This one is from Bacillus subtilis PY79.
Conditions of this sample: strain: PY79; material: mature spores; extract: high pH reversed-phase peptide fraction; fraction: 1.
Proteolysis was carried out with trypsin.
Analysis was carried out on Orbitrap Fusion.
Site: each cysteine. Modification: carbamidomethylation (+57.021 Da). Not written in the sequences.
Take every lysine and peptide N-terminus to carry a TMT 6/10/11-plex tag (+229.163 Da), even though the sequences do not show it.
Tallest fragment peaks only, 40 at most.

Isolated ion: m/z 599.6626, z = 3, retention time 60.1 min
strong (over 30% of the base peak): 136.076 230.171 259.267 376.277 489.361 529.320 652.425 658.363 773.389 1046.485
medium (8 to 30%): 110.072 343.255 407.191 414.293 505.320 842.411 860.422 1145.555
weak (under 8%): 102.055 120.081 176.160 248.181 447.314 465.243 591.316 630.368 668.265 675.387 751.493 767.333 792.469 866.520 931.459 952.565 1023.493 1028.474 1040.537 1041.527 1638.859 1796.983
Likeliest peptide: LADEN(deam)SADVYLK, near certain, 99%
Precursor error: +2.8 ppm | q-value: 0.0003 | Species: Bacillus subtilis
Labelled peaks: E immonium 102.055; Y immonium 136.076; cleaved tag 230.171; b1 343.255; y1 376.277; b2 414.293; y2 489.361; b3 529.320; a4 630.368; y3 652.425; b4 658.363; y4 751.493; b5 773.389; b6-H2O 842.411; b6 860.422; y5 866.520; b7 931.459; b8-H2O 1028.474; b8 1046.485; b9 1145.555; p 1796.983